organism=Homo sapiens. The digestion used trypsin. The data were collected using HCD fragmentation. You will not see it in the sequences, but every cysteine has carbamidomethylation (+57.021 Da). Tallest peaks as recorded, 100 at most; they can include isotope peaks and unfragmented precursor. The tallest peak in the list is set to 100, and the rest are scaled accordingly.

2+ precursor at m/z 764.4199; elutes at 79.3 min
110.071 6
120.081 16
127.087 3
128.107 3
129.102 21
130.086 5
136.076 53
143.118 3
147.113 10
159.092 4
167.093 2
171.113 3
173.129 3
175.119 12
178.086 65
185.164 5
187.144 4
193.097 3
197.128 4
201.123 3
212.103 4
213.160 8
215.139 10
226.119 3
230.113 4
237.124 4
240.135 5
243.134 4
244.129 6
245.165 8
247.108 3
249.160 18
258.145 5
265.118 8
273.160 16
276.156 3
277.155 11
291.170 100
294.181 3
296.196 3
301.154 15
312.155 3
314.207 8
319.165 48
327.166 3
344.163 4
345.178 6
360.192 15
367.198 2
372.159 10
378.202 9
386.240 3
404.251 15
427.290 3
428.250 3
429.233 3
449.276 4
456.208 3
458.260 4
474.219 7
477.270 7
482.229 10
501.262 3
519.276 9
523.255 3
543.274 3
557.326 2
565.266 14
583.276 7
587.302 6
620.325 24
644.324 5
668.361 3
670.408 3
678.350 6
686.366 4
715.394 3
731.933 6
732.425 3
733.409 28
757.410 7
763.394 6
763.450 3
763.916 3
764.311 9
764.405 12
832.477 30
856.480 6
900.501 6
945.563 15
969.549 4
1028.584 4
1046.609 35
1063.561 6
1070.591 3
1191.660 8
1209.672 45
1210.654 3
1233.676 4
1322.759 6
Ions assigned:
129.10 y1-H2O
130.09 y1-NH3
136.08 immonium Y
147.11 y1
178.09 a1
185.16 internal-LV-CO
187.14 internal-TL-CO
197.13 internal-TL-H2O
213.16 internal-LV
215.14 internal-TL
237.12 internal-YT-CO
244.13 internal-DK
247.11 internal-YT-H2O
249.16 internal-LY-CO
258.15 y2-H2O
265.12 internal-YT
276.16 y2
277.16 internal-LY
291.17 a2
296.20 internal-TLV-H2O
301.15 b2-H2O
314.21 internal-TLV
319.17 b2
327.17 internal-TDK-H2O
345.18 internal-TDK
360.19 internal-LYT-H2O
378.20 internal-LYT
386.24 y3-H2O
404.25 y3
427.29 internal-TLVI
429.23 internal-VITD
458.26 internal-ITDK
474.22 internal-TDKE
477.27 internal-YTLV
482.23 b3
501.26 y4-H2O
519.28 y4
565.27 b4-H2O
583.28 b4
620.33 y5
678.35 b5-H2O
715.39 y6-H2O
733.41 y6
832.48 y7
945.56 y8
1046.61 y9
1191.66 y10-H2O
1209.67 y10
1322.76 y11
Likeliest peptide: (+42.01)-YLYTLVITDKEK 0.99
Modifications: acetylation on the N-terminus; Explained intensity: 75%; Protein match: Large ribosomal subunit protein eL38 (RPL38, P63173); Location: 41-52; Organism: Homo sapiens